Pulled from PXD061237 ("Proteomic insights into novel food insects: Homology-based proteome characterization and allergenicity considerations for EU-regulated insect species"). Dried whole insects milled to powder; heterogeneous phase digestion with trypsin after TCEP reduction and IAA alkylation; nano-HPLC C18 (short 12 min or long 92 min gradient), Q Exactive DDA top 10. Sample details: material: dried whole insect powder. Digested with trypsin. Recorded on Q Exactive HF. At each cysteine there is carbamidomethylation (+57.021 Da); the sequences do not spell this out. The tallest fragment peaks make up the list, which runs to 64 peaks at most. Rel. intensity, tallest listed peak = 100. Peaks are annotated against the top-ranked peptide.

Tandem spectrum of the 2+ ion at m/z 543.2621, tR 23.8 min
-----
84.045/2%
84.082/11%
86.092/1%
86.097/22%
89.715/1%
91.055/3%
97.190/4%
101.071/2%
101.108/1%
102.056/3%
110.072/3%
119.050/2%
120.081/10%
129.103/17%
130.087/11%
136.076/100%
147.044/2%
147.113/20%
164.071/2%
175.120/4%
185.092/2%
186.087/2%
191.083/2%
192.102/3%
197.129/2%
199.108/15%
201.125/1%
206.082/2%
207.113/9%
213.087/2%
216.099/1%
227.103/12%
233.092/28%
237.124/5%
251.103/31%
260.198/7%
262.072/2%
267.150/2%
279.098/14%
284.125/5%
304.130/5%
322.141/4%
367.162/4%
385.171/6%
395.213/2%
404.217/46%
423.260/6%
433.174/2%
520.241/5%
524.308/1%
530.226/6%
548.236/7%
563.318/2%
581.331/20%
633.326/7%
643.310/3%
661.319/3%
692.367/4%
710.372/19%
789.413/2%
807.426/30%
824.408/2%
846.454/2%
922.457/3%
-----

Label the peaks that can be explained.
147.113 -> y1+ | 260.198 -> y2+ | 423.260 -> y3+ | 524.308 -> y4+ | 581.331 -> y5+ | 710.372 -> y6+ | 807.426 -> y7+ | 404.217 -> y7++ | 922.457 -> y8+ | 279.098 -> b2+ | 129.103 -> y1-H2O+ | 130.087 -> y1-NH3+ | 563.318 -> y5-H2O+ | 692.367 -> y6-H2O+ | 789.413 -> y7-H2O+ | 395.213 -> y7-H2O++ | 251.103 -> a2+ | 185.092 -> internal DP-CO | 199.108 -> internal PE-CO | 213.087 -> internal DP | 227.103 -> internal PE | 284.125 -> internal PEG | 304.130 -> internal GTY-H2O | 322.141 -> internal GTY | 385.171 -> internal PEGT | 548.236 -> internal PEGTY | 661.319 -> internal PEGTYL | 84.045 -> imm(E-H2O) | 84.082 -> imm(K-NH3) | 86.097 -> imm(L/I) | 101.108 -> imm(K) | 102.056 -> imm(E) | 136.076 -> imm(Y)

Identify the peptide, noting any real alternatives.
YDPEGTYLK, secure, 99%

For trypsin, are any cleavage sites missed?
None were missed.

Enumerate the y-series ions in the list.
y1, y2, y3, y4, y5, y6, y7 and y8.